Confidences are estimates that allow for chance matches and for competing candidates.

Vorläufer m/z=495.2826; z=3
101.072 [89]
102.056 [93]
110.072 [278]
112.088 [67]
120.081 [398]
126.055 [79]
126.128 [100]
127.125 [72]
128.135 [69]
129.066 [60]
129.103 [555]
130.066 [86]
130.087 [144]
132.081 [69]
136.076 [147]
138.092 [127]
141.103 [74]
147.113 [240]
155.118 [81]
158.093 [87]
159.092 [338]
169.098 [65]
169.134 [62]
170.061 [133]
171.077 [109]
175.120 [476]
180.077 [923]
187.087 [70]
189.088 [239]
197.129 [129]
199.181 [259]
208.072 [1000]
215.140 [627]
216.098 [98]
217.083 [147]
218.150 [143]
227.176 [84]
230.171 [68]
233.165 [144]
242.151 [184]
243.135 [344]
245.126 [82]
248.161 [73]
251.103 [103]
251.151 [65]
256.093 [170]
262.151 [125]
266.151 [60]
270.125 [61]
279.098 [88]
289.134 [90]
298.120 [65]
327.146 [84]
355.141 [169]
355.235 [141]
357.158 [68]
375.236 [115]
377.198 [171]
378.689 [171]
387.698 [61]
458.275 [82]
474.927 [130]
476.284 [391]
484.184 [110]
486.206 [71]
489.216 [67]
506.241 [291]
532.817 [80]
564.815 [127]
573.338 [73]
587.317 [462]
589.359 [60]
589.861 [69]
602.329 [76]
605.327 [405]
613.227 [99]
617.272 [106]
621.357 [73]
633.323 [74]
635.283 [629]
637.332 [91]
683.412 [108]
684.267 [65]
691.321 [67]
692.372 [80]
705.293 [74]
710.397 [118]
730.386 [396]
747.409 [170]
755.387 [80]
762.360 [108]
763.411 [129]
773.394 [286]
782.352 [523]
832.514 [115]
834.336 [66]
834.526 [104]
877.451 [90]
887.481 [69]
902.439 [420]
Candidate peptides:
#1 LEILQIHTKNM[+15.9949]K, probability 90%
Modifications: oxidation on M11
Formula: C65H114N18O19S
Theoretical neutral mass: 1482.8228 Da
Precursor mass error: +2.1 ppm
Bond coverage: 6 of 11
Peak labels: 101.072 [immonium Q]; 102.056 [immonium E]; 110.072 [immonium H]; 129.103 [y1-H2O]; 130.087 [y1-NH3]; 147.113 [y1]; 215.140 [a2]; 243.135 [b2]; 387.698 [y6²⁺]; 532.817 [y9-CH4SO²⁺]; 564.815 [y9²⁺]; 573.338 [y5-CH4SO]; 589.359 [y10-CH4SO²⁺]; 589.861 [y10-CH4SO²⁺ iso1]; 621.357 [y10²⁺]; 637.332 [y5]; 710.397 [y6-CH4SO]; 887.481 [y7]

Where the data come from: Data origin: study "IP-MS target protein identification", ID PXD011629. The proteins were cleaved with trypsin. Peptides were fragmented with HCD.